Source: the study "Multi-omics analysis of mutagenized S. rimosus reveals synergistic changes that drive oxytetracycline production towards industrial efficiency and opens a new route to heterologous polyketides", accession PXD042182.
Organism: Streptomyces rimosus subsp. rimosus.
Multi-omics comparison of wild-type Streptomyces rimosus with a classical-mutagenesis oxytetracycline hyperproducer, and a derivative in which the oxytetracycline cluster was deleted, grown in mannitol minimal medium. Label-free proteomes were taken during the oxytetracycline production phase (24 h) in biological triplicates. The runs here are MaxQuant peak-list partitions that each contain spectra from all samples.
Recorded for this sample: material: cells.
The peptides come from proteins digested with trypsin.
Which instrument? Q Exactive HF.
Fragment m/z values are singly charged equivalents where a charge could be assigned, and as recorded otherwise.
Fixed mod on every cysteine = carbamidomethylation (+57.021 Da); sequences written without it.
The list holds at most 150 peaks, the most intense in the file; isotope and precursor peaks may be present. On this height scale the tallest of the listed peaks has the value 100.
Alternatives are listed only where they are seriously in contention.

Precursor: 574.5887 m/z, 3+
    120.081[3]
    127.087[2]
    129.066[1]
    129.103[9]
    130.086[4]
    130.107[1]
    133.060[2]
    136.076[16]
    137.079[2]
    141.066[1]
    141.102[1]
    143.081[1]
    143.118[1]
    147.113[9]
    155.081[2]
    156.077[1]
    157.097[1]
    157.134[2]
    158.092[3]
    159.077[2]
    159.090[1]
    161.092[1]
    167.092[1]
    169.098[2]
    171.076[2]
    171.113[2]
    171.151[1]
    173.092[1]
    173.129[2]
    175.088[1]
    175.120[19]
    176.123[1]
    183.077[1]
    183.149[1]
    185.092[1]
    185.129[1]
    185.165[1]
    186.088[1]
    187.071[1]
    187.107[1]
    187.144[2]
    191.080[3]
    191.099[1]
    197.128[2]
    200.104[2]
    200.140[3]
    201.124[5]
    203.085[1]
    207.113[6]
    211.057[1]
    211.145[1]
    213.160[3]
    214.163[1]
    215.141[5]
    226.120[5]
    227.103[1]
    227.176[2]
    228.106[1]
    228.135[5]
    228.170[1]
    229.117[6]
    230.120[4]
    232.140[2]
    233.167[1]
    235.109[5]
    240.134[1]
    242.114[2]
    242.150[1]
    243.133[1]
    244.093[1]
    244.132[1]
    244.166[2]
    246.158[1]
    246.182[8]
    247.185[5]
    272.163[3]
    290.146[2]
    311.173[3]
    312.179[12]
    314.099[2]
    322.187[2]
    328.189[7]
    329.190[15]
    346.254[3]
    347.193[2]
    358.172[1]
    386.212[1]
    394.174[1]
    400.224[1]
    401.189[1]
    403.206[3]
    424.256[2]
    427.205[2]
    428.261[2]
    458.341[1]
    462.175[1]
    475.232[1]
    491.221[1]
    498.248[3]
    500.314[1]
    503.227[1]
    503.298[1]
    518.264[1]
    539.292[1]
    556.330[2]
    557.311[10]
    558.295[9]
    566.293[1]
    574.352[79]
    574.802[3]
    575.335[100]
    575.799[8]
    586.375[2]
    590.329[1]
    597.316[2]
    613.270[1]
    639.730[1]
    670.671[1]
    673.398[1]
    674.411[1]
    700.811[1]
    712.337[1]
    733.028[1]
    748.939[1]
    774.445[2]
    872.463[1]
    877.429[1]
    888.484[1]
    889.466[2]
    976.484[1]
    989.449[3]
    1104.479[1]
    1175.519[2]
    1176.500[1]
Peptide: YASPQADGGYDVADHR
Posterior probability: 99%
PTMs: none
Molecular formula: C73H104N22O27
Theoretical neutral mass: 1720.7441 Da
Mass error: +0.1 ppm
Share of listed intensity explained: 16%
Backbone bonds with an ion: 11 of 15
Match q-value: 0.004
Protein: Oligo-1,6-glucosidase (malL2, A0ABY3Z7R1)
Location: 72-87
Precursor neutral mass: 1720.744 Da
Peak annotations: {"175.120": "y1", "136.076": "imm. Y", "312.179": "y2", "207.113": "a2", "235.109": "b2", "498.248": "y4", "158.092": "y1-NH3", "989.449": "y9", "597.316": "y5", "137.079": "imm. Y isotope", "427.205": "y3", "1175.519": "y11", "1104.479": "y10", "712.337": "y6", "700.811": "y13²⁺", "176.123": "y1 isotope", "401.189": "b4-H2O", "244.093": "ADG internal"}